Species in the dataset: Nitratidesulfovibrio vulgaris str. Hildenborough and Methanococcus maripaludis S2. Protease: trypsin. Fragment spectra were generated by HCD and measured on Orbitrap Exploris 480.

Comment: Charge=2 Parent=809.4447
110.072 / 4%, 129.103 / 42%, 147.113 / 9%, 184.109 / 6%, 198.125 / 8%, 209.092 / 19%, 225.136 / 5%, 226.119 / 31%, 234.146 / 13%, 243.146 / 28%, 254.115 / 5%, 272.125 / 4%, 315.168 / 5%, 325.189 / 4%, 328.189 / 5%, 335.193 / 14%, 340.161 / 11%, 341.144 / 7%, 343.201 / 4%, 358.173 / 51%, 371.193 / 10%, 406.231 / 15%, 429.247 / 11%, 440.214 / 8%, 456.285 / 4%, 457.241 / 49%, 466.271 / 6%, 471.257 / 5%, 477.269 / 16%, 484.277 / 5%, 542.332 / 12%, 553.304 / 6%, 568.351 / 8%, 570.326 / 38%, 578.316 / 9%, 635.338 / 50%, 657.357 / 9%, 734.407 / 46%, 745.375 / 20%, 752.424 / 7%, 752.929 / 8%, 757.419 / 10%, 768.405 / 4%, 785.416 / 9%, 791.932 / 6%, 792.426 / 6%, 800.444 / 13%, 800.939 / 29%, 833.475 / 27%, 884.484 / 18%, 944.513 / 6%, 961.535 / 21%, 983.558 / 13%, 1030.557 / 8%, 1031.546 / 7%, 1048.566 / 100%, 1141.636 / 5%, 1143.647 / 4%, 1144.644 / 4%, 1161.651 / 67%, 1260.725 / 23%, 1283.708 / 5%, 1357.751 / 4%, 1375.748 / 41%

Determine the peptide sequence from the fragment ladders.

For precursor m/z 809.4447 and charge 2+: neutral mass 1616.875 Da.

y-ion series, C-terminus onward, starting at 19.018 (water plus a proton):
y1 147.113: +128.095 = K
y2 234.146: +87.033 = S
y3 335.193: +101.047 = T
y4 406.231: +71.038 = A
y5 477.269: +71.038 = A
y6 578.316: +101.047 = T
y7 635.338: +57.022 = G
y8 734.407: +99.069 = V
y9 833.475: +99.068 = V
y10 961.535: +128.060 = Q
y11 1048.566: +87.031 = S
y12 1161.651: +113.085 = L/I
y13 1260.725: +99.074 = V
y14 1375.748: +115.023 = D
MH+ minus the last y ion: 242.13 = a gap that could be E + L/I, or K + N

b series, read from the N-terminus, beginning at a proton (1.007):
b2 243.146: +242.139 = a gap that could be E + L/I, or K + N
b3 358.173: +115.027 = D
b4 457.241: +99.068 = V
b5 570.326: +113.085 = L/I
b6 657.357: +87.031 = S
b7 785.416: +128.059 = Q
b8 884.484: +99.068 = V
b9 983.558: +99.074 = V
b ion 1283.708: +300.150 = a gap (residues unknown)
The last b ion falls 316.16 short of MH+ minus water, which corresponds to a gap (residues unknown)

What the steps support is [242.139]DVLSQVVGTAATSK; they leave the rest open. L stands for leucine or isoleucine, which have the same mass.

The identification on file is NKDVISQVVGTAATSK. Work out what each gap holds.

- NK: calculated 242.138, observed 242.139
Peptide mass: 1616.873 Da (calculated).

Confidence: 99%
Identified fragments:
- 147.113: y1
- 234.146: y2
- 335.193: y3
- 406.231: y4
- 477.269: y5
- 578.316: y6
- 635.338: y7
- 734.407: y8
- 833.475: y9
- 961.535: y10
- 1048.566: y11
- 1161.651: y12
- 1260.725: y13
- 1375.748: y14
- 752.424: y15^2
- 243.146: b2
- 358.173: b3
- 457.241: b4
- 570.326: b5
- 657.357: b6
- 785.416: b7
- 884.484: b8
- 983.558: b9
- 1283.708: b13
- 129.103: y1-18
- 944.513: y10-17
- 1030.557: y11-18
- 1031.546: y11-17
- 1143.647: y12-18
- 225.136: b2-18
- 226.119: b2-17
- 340.161: b3-18
- 341.144: b3-17
- 440.214: b4-17
- 553.304: b5-17
- 429.247: a4
- 542.332: a5
- 757.419: a7
- 800.444: precursor-18^2
- 800.939: precursor-17^2
- 315.168: int. SQV
- 328.189: int. DVI
- 343.201: int. KDV
- 456.285: int. KDVI
- 752.929: y15^2 13C
- 1144.644: y12-18 13C